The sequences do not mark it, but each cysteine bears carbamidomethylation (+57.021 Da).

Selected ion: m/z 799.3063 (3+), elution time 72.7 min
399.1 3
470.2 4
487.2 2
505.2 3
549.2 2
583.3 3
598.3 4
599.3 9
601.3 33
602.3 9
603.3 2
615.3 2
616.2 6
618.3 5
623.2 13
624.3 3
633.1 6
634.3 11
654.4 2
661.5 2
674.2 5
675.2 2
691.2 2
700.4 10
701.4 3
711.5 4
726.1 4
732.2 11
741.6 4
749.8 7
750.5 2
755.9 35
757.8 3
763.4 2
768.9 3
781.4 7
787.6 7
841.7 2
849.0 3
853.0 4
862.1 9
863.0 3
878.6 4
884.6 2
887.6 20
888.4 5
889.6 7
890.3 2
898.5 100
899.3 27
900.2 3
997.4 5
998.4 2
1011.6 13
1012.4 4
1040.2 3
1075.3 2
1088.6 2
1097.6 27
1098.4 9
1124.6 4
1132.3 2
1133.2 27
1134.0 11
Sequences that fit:
- HCECSPGSCGPGLDCVPEGDAL and a sodium ion in place of a proton (+21.982 Da), position not fixed by the fragments: fairly high, 90%
Protein match: Uromodulin (UMOD, P07911); Protein positions: 147-168; Species: Homo sapiens
Peak identities: 399.1: a_3, 583.3: y_6-H2O, 601.3: y_6, 602.3: y_6 isotope, 615.3: b_11 2+, 674.2: b_5, 675.2: b_5 isotope, 700.4: y_7 or b_13 2+, 768.9: b_14 2+, 849.0: b_15 2+, 898.5: b_16 2+, 997.4: y_9, 998.4: y_9 isotope, 1011.6: b_18 2+, 1075.3: b_9, 1097.6: b_20 2+, 1133.2: b_21 2+

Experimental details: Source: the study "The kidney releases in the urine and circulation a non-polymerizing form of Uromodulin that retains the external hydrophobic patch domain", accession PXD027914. The sample was sourced from Homo sapiens. Experimental condition: method: Orbitrap Fusion Lumos, chymotrypsin digest, CID. The protease used was chymotrypsin. MS/MS fragmentation: CID. Fragments were measured at unit resolution, so match them within 0.5 m/z.